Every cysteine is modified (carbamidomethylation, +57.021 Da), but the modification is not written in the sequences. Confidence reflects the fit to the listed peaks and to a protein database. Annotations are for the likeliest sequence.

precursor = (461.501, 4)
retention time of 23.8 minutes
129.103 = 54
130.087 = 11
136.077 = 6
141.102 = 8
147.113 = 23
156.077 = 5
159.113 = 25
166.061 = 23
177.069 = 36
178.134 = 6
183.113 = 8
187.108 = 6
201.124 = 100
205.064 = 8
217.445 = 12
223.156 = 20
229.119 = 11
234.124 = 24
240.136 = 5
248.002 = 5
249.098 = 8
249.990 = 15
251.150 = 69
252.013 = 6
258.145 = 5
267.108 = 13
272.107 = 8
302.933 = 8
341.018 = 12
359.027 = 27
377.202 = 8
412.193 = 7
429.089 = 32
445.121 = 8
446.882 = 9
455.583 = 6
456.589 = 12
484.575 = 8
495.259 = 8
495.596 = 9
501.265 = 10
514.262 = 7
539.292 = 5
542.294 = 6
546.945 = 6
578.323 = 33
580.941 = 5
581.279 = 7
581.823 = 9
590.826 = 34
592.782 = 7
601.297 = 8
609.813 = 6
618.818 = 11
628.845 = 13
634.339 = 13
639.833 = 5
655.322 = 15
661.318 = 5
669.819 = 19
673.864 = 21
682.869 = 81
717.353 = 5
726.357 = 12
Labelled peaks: 201.124 [a2], 682.869 [y11(2+)], 129.103 [y1-H2O], 590.826 [y9(2+)], 147.113 [y1], 673.864 [y11-H2O(2+)], 634.339 [y10(2+)], 130.087 [y1-NH3], 229.119 [b2], 501.265 [y12(3+)], 581.823 [y9-H2O(2+)], 542.294 [y8(2+)], 455.583 [y11(3+)], 240.136 [b4(2+)]
Proposed peptide: DLLHPSPEEEKRKHK
Match confidence: 99%
Mods: none
Bond coverage: 7 of 14
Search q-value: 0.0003
Protein match: Small ribosomal subunit protein eS27 (RPS27, P42677)
Species: Homo sapiens
Order not shown by the fragments: D1-L2, E8-H14

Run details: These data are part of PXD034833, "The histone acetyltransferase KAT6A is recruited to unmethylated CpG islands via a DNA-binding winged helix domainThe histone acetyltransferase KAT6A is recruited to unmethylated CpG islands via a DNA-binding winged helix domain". The material is from Homo sapiens. Affinity purification–mass spectrometry to identify interaction partners of the histone acetyltransferase KAT6A. FLAG-HA-tagged wild-type KAT6A, a winged helix WH1 KQ-AA DNA-binding mutant and a FLAG-HA-GFP control were stably expressed in HEK293 cells and immunoprecipitated, in biological triplicates. Peptides were produced with trypsin as the protease. MS instrument: Q Exactive HF | fragmentation: HCD.